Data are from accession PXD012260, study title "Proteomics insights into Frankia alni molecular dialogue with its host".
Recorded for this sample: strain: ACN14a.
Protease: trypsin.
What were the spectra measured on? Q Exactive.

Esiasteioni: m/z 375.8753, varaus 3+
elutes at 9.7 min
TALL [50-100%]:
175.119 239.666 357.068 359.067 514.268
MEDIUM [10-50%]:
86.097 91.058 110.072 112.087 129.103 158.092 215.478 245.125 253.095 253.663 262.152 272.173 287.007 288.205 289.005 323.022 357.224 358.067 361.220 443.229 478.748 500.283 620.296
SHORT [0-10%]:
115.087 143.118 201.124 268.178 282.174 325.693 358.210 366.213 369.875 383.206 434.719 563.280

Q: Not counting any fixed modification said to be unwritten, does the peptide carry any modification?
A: No, nothing to report.

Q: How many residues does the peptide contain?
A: Residue count: 10.

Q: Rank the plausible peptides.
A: VRLHGSDVSR (confidence 99%)

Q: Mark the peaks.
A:
mz,ion
175.119,y1
110.072,imm(H)
620.296,y6
86.097,imm(L/I)
361.220,y3
262.152,y2
158.092,y1-NH3
245.125,y2-NH3
253.663,b4²⁺
112.087,imm(R-NH3)
369.875,precursor-H2O³⁺
282.174,b5²⁺
383.206,b7²⁺
563.280,y5
325.693,b6²⁺